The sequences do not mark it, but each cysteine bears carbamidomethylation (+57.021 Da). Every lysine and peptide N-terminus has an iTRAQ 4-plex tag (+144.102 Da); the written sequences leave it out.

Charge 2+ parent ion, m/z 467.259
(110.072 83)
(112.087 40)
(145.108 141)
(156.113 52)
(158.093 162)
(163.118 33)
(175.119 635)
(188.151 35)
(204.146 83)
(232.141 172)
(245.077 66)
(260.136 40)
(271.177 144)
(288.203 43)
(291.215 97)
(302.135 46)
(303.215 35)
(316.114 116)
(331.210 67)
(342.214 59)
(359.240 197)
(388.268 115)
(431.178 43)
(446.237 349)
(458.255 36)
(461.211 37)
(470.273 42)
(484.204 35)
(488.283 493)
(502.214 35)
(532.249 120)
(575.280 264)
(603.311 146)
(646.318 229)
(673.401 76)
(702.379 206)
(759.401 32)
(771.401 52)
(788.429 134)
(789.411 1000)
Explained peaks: 175.12 (y1+ +R); 288.20 (y2+ +L); 359.24 (y3+ +A); 488.28 (y4+ +E); 603.31 (y5+ +D); 702.38 (y6+ +V); 232.14 (b1+ +S); 331.21 (b2+ +V); 446.24 (b3+ +D); 575.28 (b4+ +E); 646.32 (b5+ +A); 759.40 (b6+ +L); 158.09 (y1-NH3+); 271.18 (y2-NH3+); 342.21 (y3-NH3+); 470.27 (y4-H2O+); 204.15 (a1+); 303.22 (a2+); 458.26 (precursor-H2O++); 245.08 (internal-DE); 316.11 (internal-DEA); 112.09 (immonium R-NH3); 145.11 (intact tag)
Candidate: SVDEALR
Confidence: very strong
Mods: only the fixed ones | Share of listed intensity explained: 65% | Bond coverage: 6 of 6 | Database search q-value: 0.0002

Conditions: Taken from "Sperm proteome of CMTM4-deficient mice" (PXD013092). The sample was obtained from Mus musculus. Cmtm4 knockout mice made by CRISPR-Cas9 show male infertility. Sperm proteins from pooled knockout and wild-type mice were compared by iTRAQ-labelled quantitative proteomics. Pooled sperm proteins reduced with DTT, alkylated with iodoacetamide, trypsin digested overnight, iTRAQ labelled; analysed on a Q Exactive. Experimental condition: material: sperm; itraq mix: Cmtm4 knockout and wild type. The peptides come from proteins digested with trypsin. Instrument used: Q Exactive.